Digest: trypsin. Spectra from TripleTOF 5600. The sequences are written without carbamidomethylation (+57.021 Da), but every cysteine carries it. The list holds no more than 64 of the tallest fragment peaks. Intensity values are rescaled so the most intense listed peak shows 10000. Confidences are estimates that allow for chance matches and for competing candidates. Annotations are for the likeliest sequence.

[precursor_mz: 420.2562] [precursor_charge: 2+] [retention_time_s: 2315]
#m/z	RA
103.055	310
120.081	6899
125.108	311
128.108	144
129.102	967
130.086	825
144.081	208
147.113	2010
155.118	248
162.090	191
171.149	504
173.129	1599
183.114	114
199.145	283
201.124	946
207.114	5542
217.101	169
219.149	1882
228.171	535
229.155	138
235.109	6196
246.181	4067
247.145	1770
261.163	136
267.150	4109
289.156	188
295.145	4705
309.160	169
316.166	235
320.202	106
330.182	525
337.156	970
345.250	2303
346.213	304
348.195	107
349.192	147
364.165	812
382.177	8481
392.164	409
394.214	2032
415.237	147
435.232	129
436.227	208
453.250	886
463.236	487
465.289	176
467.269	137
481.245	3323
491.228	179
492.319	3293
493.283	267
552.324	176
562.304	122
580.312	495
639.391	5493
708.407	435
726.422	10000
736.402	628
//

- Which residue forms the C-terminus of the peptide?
  K (lysine).

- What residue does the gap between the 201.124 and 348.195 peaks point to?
  The peaks are 147.071 apart, matching phenylalanine (F) with residue mass 147.068.

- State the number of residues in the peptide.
  A total of 7 residues.

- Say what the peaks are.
  120.081 [imm(F)] | 129.102 [y1-H2O] | 130.086 [y1-NH3] | 147.113 [y1] | 171.149 [internal VV-CO] | 173.129 [a2] | 183.114 [b2-H2O] | 199.145 [internal VV] | 201.124 [b2] | 207.114 [internal SF-CO] | 219.149 [internal FV-CO] | 228.171 [y2-H2O] | 229.155 [y2-NH3] | 235.109 [internal SF] | 246.181 [y2] | 247.145 [internal FV] | 267.150 [internal FF-CO] | 295.145 [internal FF] | 320.202 [y5++] | 330.182 [b3-H2O] | 345.250 [y3] | 346.213 [internal FVV] | 348.195 [b3] | 364.165 [internal SFF-H2O] | 382.177 [internal SFF] | 394.214 [internal FFV] | 481.245 [internal SFFV] | 492.319 [y4] | 493.283 [internal FFVV] | 639.391 [y5] | 708.407 [y6-H2O] | 726.422 [y6]

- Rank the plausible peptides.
  LSFFVVK
Match probability: 99%

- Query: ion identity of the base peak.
  The peak at m/z 726.422 belongs to y6, i.e. the last 6 residues (SFFVVK), charge 1+.